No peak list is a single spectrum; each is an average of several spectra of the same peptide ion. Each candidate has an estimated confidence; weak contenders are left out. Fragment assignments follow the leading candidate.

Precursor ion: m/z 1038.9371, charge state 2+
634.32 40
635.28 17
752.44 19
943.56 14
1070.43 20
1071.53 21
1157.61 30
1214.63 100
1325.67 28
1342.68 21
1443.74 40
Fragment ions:
ion	m/z
y9	1070.43
y10 +S	1157.61
y11 +G	1214.63
y12 +Q	1342.68
y13 +T	1443.74
b5	634.32
y12-NH3	1325.67
b5 isotope	635.28
First choice: PYDEETQGSYGYGEEQPK - 0.90
Modifications: none
Share of listed intensity explained: 85%
Backbone bonds with an ion: 5 of 17
Residues whose order the peaks leave open: P1-E5, Y10-K18

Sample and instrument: Taxon: Zea mays. Fragmentation type: HCD. Expect fragment mass errors of up to 0.5 m/z.